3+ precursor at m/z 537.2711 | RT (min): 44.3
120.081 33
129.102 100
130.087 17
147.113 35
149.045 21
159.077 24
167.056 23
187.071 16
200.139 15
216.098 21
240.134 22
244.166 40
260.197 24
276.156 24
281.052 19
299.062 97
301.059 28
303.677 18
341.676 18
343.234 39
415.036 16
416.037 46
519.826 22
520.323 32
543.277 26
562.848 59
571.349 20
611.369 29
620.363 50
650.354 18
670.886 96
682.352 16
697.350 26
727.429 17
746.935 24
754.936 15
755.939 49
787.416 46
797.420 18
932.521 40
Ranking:
1) GVRHTMMFSATFPK 90%
Elemental formula: C72H112N20O18S2 | Backbone bonds with an ion: 6 of 13 | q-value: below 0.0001 | Measured neutral mass: 1608.791 Da | Residues whose order the peaks leave open: G1-T5, S9-F12
Interpreted peaks: immonium F (120.08), a2 (129.10), y1-NH3 (130.09), y1 (147.11), y2 (244.17), b5 2+ (276.16), b6 2+ (341.68), y6 (650.35), b6 (682.35), y7 (797.42)

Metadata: The sample was taken from Mus musculus. The study asks which proteins bind ARAF in NRAS-mutated mouse melanoma cells. Endogenous ARAF was immunoprecipitated from ARAF-only cells (BRAF and CRAF double knockout, 5 replicates) and from control cells with shRNA knockdown of ARAF (4 replicates). The immune complexes were compared by label-free quantitative LC-MS/MS. Proteolytic enzyme: trypsin. Instrument: Q Exactive HF-X, HCD.